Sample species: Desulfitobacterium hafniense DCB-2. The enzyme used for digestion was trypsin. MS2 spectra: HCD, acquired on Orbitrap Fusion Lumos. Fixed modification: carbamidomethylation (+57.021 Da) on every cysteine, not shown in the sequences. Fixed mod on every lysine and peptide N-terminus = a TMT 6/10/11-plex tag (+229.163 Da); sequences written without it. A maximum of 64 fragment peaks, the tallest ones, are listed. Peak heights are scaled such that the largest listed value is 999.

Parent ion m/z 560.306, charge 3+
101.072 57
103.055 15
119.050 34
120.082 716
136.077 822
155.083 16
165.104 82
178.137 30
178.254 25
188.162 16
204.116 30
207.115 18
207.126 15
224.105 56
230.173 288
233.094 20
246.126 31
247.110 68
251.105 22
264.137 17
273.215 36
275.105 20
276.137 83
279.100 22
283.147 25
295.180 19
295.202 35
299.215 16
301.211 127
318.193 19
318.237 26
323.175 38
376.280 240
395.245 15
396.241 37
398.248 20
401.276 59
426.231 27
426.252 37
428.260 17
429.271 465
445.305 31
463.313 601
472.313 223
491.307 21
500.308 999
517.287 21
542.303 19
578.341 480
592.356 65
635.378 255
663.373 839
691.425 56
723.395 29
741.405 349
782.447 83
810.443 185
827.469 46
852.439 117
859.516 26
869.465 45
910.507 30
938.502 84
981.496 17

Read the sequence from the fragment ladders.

The uncharged mass of the precursor at m/z 560.306 (3+) is 1677.896 Da.

y series | from C-terminus | start H2O + H+ (19.018):
y1 376.280: +357.262 = K(+229.16)
y2 463.313: +87.033 = S
y3 578.341: +115.028 = D
y4 741.405: +163.064 = Y
y5 869.465: +128.060 = Q
Going from the last y ion to the whole peptide (MH+): 809.44 = a stretch that the mass alone does not identify

From a start of one proton (1.007), the b ions read from the N-terminal end:
b1 301.211: +300.204 = A with the terminal +229.16
b2 429.271: +128.060 = Q
b3 500.308: +71.037 = A
b4 663.373: +163.065 = Y
b5 810.443: +147.070 = F
b6 938.502: +128.059 = Q

Matched peptide: AQAYFQYDSK. Calculated mass: 1677.877 Da.

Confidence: high
Labelled peaks:
ion	m/z
Q immonium	101.072
F immonium	120.082
Y immonium	136.077
intact tag	230.173
YD-28 internal	251.105
a1	273.215
FQ internal	276.137
YD internal	279.100
b1	301.211
y1	376.280
a2	401.276
y5-18^2	426.231
b2	429.271
y2-18	445.305
y2	463.313
a3	472.313
b3	500.308
y3	578.341
a4	635.378
b4	663.373
y4-18	723.395
y4	741.405
a5	782.447
b5	810.443
y5-17	852.439
y5	869.465
a6	910.507
b6	938.502